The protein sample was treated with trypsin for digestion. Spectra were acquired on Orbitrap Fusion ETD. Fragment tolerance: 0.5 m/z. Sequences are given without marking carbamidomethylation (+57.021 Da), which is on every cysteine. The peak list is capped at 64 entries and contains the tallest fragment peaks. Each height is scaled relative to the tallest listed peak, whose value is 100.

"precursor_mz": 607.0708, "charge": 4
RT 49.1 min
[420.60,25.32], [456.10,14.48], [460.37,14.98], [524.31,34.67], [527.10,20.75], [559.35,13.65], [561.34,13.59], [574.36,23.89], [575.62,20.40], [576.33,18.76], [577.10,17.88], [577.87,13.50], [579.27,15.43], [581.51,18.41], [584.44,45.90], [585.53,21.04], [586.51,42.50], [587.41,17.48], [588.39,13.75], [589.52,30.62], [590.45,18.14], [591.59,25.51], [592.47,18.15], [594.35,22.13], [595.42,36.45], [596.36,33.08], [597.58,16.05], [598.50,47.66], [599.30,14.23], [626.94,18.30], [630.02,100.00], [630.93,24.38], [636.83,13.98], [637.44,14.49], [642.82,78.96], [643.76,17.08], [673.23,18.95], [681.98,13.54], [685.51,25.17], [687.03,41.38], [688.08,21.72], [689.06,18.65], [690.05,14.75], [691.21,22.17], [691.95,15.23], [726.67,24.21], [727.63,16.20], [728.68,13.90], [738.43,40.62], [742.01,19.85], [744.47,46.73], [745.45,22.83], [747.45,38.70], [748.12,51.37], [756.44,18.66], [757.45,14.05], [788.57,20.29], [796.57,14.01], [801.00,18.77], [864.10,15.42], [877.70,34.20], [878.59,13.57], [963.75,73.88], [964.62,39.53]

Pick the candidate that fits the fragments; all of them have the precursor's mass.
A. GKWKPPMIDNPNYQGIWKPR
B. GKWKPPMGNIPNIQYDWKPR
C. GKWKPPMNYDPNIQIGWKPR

Answer: A

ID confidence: 99%
Annotated peaks:
524.31,y8++
584.44,b10++
586.51,y4
587.41,y4 13C
630.02,y10++
642.82,y16+++
687.03,y11++
738.43,y6-H2O
744.47,y12++
747.45,y18+++
756.44,y6
801.00,y13++
864.10,b15++
963.75,y16++